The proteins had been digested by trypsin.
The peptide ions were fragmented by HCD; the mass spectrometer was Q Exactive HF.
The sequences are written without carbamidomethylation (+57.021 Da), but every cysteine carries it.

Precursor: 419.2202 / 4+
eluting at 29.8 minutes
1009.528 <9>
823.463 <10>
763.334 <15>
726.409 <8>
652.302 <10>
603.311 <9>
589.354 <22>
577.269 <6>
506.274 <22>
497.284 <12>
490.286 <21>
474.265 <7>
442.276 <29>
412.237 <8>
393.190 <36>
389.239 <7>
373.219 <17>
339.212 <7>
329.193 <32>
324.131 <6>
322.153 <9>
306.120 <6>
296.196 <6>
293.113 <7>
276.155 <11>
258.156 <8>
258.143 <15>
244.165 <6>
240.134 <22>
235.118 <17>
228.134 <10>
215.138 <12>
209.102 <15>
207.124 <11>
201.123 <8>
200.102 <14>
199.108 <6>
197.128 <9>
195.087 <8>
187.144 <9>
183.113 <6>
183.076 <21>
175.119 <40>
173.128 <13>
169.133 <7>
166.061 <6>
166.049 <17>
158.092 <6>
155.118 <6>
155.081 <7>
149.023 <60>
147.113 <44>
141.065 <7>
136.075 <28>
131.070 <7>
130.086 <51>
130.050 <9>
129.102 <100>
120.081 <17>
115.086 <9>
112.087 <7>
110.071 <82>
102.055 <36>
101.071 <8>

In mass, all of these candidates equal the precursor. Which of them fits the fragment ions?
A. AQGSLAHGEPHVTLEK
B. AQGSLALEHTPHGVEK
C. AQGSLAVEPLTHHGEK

Answer: A (AQGSLAHGEPHVTLEK).

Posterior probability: 99%
Peak identities:
ion	m/z
y1-H2O	129.102
imm H	110.071
y1-NH3	130.086
y1	147.113
imm E	102.055
y5	589.354
y4	490.286
b2-NH3	183.076
y2-H2O	258.143
b2	200.102
y2	276.155
y7	823.463
y9	1009.528
imm Q	101.071
y7^2	412.237
y6	726.409
y3	389.239
int HGE	324.131
int HGE-H2O	306.120